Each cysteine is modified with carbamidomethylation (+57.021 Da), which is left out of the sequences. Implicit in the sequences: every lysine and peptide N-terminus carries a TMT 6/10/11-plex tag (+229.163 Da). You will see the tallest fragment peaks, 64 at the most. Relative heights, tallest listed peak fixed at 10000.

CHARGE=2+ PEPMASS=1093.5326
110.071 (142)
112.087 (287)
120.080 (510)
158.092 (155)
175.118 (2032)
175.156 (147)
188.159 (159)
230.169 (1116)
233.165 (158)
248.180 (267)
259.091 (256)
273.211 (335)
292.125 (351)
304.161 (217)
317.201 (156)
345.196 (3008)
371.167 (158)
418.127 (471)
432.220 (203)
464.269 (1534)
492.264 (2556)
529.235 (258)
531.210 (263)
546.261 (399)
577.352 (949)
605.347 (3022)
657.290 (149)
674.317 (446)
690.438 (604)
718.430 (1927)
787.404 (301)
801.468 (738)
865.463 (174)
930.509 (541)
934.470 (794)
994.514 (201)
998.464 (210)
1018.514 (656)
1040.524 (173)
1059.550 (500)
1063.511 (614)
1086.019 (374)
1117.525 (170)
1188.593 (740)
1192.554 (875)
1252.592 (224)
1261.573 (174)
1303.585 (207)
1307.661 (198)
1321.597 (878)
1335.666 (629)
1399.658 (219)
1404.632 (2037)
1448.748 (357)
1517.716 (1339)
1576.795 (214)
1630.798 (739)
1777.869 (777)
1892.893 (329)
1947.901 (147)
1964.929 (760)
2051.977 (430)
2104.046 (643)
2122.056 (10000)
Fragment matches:
mz,ion
175.118,y_1
304.161,y_2
432.220,y_3
546.261,y_4
674.317,y_5
787.404,y_6
934.470,y_7
1063.511,y_8
1192.554,y_9
1321.597,y_10
345.196,b_1
492.264,b_2
605.347,b_3
718.430,b_4
865.463,b_5
994.514,b_6
1252.592,b_8
1399.658,b_9
158.092,y_1-NH3
529.235,y_4-NH3
657.290,y_5-NH3
1303.585,y_10-H2O
1404.632,y_11-CH4SO
1517.716,y_12-CH4SO
1630.798,y_13-CH4SO
1777.869,y_14-CH4SO
801.468,b_5-CH4SO
930.509,b_6-CH4SO
1059.550,b_7-CH4SO
1188.593,b_8-CH4SO
1335.666,b_9-CH4SO
1448.748,b_10-CH4SO
1576.795,b_11-CH4SO
317.201,a_1
464.269,a_2
577.352,a_3
690.438,a_4
259.091,int(EE)
371.167,int(QNQ)
112.087,R-NH3 immonium
120.080,F immonium
230.169,tag ion
Ranking:
#1 DFLLM(+15.99)EEEFIQNQER, 0.99
Modified residues: oxidation on M5 | Chemical formula: C93[13C]4H149N22[15N]O32S | Theoretical neutral mass: 2185.0564 Da | Mass error: -2.6 ppm | Explained intensity: 67% | Bond coverage: 14 of 14 | Protein match: 26S proteasome regulatory subunit 4 (NEMVEDRAFT_v1g176351, A7T284) | Taxon: Nematostella vectensis | Residues the ladder does not order: none

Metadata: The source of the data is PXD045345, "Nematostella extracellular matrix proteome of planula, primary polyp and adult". Source organism: Nematostella vectensis. Recorded for this sample: material: decellularized mesoglea (extracellular matrix). The protease here was trypsin. MS/MS acquired on Q Exactive.